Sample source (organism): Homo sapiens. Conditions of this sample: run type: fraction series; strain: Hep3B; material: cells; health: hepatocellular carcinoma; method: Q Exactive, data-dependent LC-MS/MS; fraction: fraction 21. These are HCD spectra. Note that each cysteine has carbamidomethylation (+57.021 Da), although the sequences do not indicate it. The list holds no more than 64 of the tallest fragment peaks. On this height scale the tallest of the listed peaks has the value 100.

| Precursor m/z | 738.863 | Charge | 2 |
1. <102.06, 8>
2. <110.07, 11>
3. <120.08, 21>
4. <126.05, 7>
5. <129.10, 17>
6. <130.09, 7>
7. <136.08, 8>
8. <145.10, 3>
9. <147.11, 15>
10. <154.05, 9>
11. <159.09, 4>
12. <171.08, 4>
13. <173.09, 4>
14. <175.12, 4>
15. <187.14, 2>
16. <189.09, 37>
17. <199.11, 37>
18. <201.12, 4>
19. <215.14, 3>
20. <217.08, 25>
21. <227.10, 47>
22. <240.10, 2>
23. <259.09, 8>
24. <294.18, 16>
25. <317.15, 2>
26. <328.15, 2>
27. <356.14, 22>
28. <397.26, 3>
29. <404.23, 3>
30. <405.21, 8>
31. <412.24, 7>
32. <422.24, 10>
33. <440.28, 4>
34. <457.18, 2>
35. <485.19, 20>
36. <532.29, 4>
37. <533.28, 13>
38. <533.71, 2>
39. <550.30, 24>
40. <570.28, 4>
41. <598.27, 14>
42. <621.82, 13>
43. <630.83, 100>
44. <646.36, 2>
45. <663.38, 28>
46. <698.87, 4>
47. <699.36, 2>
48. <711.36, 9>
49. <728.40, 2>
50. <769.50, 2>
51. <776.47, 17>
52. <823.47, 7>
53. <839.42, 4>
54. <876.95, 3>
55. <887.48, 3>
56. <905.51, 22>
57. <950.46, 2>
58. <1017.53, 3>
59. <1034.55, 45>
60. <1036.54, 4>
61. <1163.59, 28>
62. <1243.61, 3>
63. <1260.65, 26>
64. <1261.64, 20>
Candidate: SEPEEELLQQFK
P(correct): 0.99
Molecular formula: C65H101N15O24
Share of listed intensity explained: 81%
Bonds covered: 10 of 11
Protein match: Inner nuclear membrane protein Man1 (LEMD3, Q9Y2U8)
Measured neutral mass: 1475.711 Da
Residues the ladder does not order: S1-E2
Fragment assignments:
Imm-E	102.06
Imm-F	120.08
y1-18	129.10
y1-17	130.09
y1	147.11
a2	189.09
internal EP-28	199.11
b2	217.08
internal EP	227.10
internal EE	259.09
y2	294.18
internal EPE	356.14
y3-18	404.23
y3-17	405.21
y3	422.24
internal EPEE	485.19
y4-18	532.29
y4-17	533.28
y4	550.30
internal PEEEL	598.27
y10-18^2	621.82
y10^2	630.83
y5-17	646.36
y5	663.38
internal PEEELL	711.36
y6	776.47
y7	905.51
y8-17	1017.53
y8	1034.55
y9	1163.59
y10-17	1243.61
y10	1260.65